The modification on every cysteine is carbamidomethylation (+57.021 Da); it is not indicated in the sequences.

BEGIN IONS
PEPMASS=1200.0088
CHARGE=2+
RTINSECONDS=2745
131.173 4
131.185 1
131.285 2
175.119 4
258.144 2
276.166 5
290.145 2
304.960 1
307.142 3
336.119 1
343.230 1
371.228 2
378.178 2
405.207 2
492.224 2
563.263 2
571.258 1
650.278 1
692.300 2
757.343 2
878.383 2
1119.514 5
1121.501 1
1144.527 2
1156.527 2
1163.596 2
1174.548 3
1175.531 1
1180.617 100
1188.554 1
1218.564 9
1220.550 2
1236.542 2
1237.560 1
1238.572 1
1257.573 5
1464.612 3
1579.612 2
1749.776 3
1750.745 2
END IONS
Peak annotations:
m/z 307.142: y2
m/z 378.178: y3
m/z 492.224: y4
m/z 563.263: y5
m/z 692.300: y6
m/z 878.383: y7
m/z 1121.501: y9
m/z 1236.542: y10
m/z 1464.612: y13
m/z 1749.776: y16
m/z 336.119: b3
m/z 650.278: b7
Assignment: GYDSAGVGLDGGNDKDWEANACK
Conf.: highly likely, 90%
Modified residues: only the fixed ones
Chemical formula: C99H147N29O39S
Calculated mass: 2398.0132 Da
Explained intensity: 14%
Cleavages seen: 11 of 22
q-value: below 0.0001
From protein: Glutamine--fructose-6-phosphate aminotransferase [isomerizing] 1 (Gfpt1, P47856)
Location: 34-56
Residues whose order the peaks leave open: G1-D3, S4-V7, G8-D10, G11-N13, K15-D16, C22-K23

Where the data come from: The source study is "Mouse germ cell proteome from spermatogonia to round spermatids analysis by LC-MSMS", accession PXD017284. The sample material stems from Mus musculus. Sample conditions: material: male germ cells; time: round spermatids; fraction: fraction 1. Proteins were subjected to digestion with trypsin. Setup: Q Exactive HF, HCD.